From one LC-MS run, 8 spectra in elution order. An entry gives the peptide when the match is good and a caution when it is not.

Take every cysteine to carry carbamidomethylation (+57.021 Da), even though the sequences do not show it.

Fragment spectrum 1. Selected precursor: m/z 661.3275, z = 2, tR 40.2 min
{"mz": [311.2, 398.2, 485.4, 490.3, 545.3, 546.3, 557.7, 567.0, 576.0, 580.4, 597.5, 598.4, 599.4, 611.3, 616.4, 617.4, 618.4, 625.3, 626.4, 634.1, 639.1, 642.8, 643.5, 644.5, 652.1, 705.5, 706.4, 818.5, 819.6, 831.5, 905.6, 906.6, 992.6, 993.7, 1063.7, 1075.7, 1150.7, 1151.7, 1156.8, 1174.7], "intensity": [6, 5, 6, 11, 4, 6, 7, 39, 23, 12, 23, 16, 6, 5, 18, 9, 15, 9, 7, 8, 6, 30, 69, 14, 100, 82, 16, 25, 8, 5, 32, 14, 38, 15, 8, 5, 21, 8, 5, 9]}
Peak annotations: {"490.3": "y4", "618.4": "y5", "705.5": "y6", "818.5": "y7", "905.6": "y8", "992.6": "y9", "1063.7": "y10", "1150.7": "y11", "576.0": "y11(2+)", "611.3": "y12(2+)", "616.4": "b7", "831.5": "b9", "1075.7": "b11", "1174.7": "b12", "567.0": "y11-18(2+)", "311.2": "b4-18", "398.2": "b5-18", "485.4": "b6-18", "652.1": "precursor-18(2+)", "617.4": "b7 13C", "706.4": "y6 13C", "819.6": "y7 13C", "906.6": "y8 13C", "993.7": "y9 13C", "1151.7": "y11 13C"}
Ranking:
1. VASASSLSQDEVK as its M+1 isotope	90%
Species: Staphylococcus aureus

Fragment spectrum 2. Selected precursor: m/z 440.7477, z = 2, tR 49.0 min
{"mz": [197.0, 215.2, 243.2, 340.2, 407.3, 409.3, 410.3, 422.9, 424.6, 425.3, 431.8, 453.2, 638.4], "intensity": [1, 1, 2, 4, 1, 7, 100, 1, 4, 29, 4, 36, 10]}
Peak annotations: {"410.3": "y4", "638.4": "y6", "243.2": "b2", "340.2": "b3-18", "453.2": "b4-18", "215.2": "a2", "431.8": "precursor-18(2+)"}
Ranking:
1. EIDIPASK[Label:13C(6)15N(2)]	55%

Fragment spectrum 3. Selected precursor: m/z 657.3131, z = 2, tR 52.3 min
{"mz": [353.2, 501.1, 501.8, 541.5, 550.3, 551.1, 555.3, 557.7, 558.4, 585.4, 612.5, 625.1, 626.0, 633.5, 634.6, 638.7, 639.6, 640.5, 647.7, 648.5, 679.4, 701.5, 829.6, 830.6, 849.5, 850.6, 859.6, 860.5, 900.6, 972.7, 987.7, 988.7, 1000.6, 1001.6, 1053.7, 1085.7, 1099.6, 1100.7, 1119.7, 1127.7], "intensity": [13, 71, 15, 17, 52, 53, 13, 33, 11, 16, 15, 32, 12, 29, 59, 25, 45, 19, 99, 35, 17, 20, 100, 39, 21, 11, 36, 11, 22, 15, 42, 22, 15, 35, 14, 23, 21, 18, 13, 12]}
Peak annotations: nothing assigned
Ranking: unidentified

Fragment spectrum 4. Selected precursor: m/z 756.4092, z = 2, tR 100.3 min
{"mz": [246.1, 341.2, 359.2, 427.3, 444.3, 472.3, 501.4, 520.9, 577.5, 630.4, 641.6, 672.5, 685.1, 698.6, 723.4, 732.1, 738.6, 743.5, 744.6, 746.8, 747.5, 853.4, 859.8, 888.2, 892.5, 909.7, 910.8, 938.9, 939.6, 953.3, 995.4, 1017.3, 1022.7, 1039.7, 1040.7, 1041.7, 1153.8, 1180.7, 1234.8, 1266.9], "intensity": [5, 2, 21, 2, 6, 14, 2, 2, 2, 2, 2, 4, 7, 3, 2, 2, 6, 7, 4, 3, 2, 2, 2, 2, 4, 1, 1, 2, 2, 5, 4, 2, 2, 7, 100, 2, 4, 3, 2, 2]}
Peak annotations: {"501.4": "y4", "630.4": "y5", "743.5": "y6", "1040.7": "y9", "1153.8": "y10", "246.1": "b2", "359.2": "b3", "472.3": "b4", "341.2": "b3-18", "444.3": "a4", "744.6": "y6 13C", "1041.7": "y9 13C"}
Ranking:
1. MNLIPTVIETTNR[Label:13C(6)15N(4)]	99%
Species: Staphylococcus aureus

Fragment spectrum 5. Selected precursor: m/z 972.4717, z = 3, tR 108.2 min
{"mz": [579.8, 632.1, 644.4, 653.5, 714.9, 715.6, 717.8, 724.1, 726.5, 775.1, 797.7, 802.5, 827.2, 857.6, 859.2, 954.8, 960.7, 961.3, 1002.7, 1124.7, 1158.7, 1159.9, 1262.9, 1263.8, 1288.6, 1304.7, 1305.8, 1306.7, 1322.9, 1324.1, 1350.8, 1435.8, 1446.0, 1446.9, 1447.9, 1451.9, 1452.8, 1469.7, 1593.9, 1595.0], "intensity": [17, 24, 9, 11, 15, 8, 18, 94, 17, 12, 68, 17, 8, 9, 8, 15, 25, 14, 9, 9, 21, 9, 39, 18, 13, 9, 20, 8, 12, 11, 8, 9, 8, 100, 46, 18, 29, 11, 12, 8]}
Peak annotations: {"715.6": "y6", "802.5": "y7", "1002.7": "y9", "1262.9": "y11", "632.1": "y11(2+)", "1446.9": "y13", "724.1": "y13(2+)", "1593.9": "y14", "797.7": "y14(2+)", "1322.9": "b12", "1469.7": "b13", "827.2": "b15(2+)", "954.8": "y17-18(2+)", "857.6": "b8-18", "1158.7": "b11-17", "1304.7": "b12-18", "1305.8": "b12-17", "726.5": "b13-18(2+)", "775.1": "b14-18(2+)", "1159.9": "b11-17 13C", "1263.8": "y11 13C", "1306.7": "b12-17 13C", "1447.9": "y13 13C", "1595.0": "y14 13C"}
Ranking:
1. QPTPDK[Label:13C(6)15N(2)]AEDNAFFPSPYSLSQYTAPK[Label:13C(6)15N(2)]	60%

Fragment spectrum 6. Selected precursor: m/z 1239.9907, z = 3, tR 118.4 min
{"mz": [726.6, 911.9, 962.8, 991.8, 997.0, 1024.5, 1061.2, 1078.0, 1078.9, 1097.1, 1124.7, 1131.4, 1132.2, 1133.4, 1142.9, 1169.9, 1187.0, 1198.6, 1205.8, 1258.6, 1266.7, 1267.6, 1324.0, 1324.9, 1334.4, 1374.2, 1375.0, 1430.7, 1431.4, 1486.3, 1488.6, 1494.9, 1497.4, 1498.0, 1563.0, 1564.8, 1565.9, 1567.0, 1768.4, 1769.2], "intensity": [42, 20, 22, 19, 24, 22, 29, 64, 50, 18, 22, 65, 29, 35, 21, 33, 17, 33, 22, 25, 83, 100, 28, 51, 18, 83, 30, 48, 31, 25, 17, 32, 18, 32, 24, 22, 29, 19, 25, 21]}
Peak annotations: {"1078.0": "y18(2+)", "1198.6": "y20(2+)", "1266.7": "y21(2+)", "1324.0": "y22(2+)", "1374.2": "y23(2+)", "1430.7": "y24(2+)", "997.0": "y25(3+)", "1564.8": "b13"}
Ranking:
1. LVDFQQQIVDHIQPVKQEFIPVERDEALVER	60%

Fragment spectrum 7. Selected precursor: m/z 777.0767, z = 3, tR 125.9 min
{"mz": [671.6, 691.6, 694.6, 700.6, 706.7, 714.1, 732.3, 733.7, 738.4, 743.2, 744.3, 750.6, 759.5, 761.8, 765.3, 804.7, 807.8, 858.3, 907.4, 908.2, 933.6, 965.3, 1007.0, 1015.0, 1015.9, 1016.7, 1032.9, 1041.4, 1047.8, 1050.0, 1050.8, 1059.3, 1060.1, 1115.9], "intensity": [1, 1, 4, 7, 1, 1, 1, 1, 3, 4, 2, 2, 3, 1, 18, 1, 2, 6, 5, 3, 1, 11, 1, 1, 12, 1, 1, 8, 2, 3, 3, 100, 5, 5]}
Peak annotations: {"750.6": "y12(2+)", "858.3": "y14(2+)", "907.4": "y15(2+)", "965.3": "y16(2+)", "1015.9": "y17(2+)", "1059.3": "y18(2+)", "1115.9": "y19(2+)"}
Ranking:
1. VLSTDVTNSHDINELYLFLK[Label:13C(6)15N(2)]	99%
Species: Staphylococcus aureus

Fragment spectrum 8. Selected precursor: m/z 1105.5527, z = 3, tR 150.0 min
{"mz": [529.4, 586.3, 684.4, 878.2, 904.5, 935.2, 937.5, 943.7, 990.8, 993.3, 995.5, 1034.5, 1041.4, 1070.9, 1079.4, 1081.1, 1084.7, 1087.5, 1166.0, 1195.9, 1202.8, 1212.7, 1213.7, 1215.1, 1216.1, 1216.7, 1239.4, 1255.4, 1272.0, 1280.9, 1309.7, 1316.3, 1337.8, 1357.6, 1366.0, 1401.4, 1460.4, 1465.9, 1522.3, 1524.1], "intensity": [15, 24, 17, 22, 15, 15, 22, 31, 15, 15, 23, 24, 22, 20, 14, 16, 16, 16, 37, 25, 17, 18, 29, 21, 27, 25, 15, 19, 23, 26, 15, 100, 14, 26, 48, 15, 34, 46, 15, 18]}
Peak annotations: {"1041.4": "y9", "1213.7": "y11", "878.2": "y15(2+)", "943.7": "y16(2+)", "1166.0": "y20(2+)", "1216.1": "y21(2+)", "1280.9": "y22(2+)", "1316.3": "y23(2+)", "1366.0": "y24(2+)", "1401.4": "y25(2+)", "1465.9": "y26(2+)", "1522.3": "y27(2+)", "684.4": "b7", "995.5": "b18(2+)", "1524.1": "b28(2+)", "904.5": "b17-18(2+)"}
Ranking:
1. ASLIEAVAETSDELMEK[Label:13C(6)15N(2)]YLGDEEISVSELK[Label:13C(6)15N(2)]	99%
Species: Staphylococcus aureus

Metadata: The biological source of the sample is Staphylococcus aureus subsp. aureus str. Newman. Digested with trypsin. Note that fragmentation was by CID. MS2 resolution: low (0.5 m/z tolerance).